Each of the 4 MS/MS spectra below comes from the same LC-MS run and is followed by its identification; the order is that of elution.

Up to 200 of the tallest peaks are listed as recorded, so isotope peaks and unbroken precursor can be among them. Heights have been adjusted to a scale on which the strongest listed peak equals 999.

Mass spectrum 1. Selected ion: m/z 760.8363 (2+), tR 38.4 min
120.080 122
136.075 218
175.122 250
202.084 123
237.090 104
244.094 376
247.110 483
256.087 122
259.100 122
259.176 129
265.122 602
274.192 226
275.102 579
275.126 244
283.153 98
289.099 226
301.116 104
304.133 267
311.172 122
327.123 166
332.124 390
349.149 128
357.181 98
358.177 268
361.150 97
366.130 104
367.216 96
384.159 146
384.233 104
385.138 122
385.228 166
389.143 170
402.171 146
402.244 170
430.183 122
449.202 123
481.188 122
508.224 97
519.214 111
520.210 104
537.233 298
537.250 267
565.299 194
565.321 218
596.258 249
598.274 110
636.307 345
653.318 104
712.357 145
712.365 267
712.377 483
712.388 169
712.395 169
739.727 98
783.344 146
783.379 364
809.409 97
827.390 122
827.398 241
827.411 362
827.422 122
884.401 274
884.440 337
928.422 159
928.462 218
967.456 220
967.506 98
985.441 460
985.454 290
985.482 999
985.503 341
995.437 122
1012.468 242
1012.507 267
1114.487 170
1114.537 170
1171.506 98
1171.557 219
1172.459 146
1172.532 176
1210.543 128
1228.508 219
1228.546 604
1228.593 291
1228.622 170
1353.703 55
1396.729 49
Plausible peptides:
1. EYGGEGTDFYQVR | 0.99
Molecular formula: C67H93N17O24; Neutral mass: 1519.658 Da
Annotation: Imm-F 120.080; Imm-Y 136.075; y1 175.122; internal-GGE 244.094; a2 265.122; y2 274.192; b2-H2O 275.102; internal-GGEG 301.116; b3-H2O 332.124; y3-NH3 385.228; b4-H2O 389.143; y3 402.244; y4 565.299; y5 712.377; y6-H2O 809.409; y6 827.411; y7 928.462; y8-H2O 967.456; y8 985.482; y9 1114.537; y10 1171.557; y11-H2O 1210.543; y11 1228.546

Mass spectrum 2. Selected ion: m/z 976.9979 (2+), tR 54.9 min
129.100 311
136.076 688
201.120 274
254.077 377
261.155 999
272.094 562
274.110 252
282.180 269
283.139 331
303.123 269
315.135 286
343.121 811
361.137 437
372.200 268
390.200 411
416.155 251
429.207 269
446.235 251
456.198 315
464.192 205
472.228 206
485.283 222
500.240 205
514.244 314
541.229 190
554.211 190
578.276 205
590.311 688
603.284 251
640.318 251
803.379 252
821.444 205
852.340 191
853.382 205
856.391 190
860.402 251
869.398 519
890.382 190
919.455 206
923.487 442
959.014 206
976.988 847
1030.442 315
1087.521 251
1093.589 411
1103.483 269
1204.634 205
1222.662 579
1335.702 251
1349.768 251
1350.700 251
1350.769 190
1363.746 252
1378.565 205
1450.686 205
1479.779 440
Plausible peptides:
1. DSSALEKEGIGYLSLENK | 0.99
Molecular formula: C84H137N21O32; Neutral mass: 1951.981 Da
Annotation: Imm-Y 136.076; y2 261.155; b4-H2O 343.121; b4 361.137; y3 390.200; y5 590.311; b8 860.402; y8 923.487; precursor^2 976.988; b11 1087.521; y10 1093.589; y11-H2O 1204.634; y12 1350.700; b14 1450.686; y13 1479.779

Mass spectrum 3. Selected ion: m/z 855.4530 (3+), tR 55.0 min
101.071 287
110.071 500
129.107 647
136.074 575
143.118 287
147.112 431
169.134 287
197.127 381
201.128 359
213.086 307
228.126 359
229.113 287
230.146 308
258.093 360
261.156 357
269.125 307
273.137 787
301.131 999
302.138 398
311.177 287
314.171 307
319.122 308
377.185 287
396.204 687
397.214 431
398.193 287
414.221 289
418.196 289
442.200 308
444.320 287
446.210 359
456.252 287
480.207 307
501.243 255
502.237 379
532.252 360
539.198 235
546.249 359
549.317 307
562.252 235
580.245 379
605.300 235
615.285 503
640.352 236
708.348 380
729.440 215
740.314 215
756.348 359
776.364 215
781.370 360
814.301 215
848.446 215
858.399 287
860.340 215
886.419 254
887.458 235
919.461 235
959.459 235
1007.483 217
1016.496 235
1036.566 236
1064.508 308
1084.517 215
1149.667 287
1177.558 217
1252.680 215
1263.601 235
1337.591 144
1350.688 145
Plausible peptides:
1. HYISNPSKEPVYLSGYGVELAIK | 0.90
Molecular formula: C119H182N28O35; Neutral mass: 2563.337 Da
Annotation: Imm-H 110.071; Imm-Y 136.074; y1 147.112; a2 273.137; b2 301.131; internal-ELA 314.171; b3-H2O 396.204; b3 414.221; y4 444.320; b4 501.243; b5 615.285; b12^2 708.348; y7 729.440; b7-H2O 781.370; y10 1036.566; y11 1149.667

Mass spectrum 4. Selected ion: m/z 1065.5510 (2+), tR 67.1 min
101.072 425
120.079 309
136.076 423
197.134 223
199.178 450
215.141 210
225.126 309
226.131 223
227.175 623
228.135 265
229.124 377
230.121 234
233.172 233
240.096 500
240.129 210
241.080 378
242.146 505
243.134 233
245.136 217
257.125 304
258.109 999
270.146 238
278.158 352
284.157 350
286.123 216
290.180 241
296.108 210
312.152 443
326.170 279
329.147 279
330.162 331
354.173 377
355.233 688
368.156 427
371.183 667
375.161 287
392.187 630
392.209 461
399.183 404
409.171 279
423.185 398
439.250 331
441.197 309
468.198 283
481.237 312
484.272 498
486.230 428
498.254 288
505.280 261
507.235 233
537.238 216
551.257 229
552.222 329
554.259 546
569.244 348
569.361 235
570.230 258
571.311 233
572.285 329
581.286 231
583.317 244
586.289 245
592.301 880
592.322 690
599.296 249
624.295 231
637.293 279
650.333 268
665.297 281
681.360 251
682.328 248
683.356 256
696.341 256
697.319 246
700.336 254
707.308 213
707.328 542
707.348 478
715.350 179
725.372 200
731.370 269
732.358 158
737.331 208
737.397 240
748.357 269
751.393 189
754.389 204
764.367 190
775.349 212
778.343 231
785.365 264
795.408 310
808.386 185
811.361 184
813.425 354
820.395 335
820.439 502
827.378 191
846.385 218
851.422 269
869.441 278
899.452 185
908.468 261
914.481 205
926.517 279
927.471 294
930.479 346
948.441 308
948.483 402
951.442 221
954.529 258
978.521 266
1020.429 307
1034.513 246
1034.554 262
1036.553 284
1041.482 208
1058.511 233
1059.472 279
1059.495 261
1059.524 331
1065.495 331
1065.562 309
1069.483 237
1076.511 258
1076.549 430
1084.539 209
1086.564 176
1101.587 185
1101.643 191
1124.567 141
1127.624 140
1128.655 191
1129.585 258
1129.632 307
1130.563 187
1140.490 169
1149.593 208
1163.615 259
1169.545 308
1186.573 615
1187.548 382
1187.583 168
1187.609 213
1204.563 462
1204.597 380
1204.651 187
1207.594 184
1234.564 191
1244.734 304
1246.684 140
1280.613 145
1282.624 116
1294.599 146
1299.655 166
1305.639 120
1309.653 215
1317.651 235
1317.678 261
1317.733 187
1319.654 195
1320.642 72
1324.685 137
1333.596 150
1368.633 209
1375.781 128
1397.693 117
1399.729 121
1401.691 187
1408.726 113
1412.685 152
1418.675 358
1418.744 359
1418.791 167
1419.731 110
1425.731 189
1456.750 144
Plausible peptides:
1. LLQELDTLQQQLDSLNMK | 0.99
Molecular formula: C91H156N24O32S; Neutral mass: 2129.087 Da
Annotation: Imm-Q 101.072; a2 199.178; b2 227.175; y2 278.158; b3 355.233; b4 484.272; y4 505.280; y5 592.322; y11-H2O^2 650.333; y6 707.348; b7 813.425; y7 820.439; b8 926.517; y8-H2O 930.479; y8 948.483; b9-H2O 1036.553; y9-H2O 1058.511; y9-NH3 1059.524; precursor^2 1065.562; y9 1076.549; y10-H2O 1186.573; y10-H2O+i 1187.583; y10 1204.597; y11-H2O 1299.655; y11 1317.678; y12-NH3 1401.691; y12 1418.744

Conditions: Sample species: Mus musculus. Conditions of this sample: material: testis; genotype: pAcr-EGFP transgenic; extract: anti-GFP immunoprecipitation. The digesting enzyme was trypsin. The mass spectrometer was TripleTOF 5600.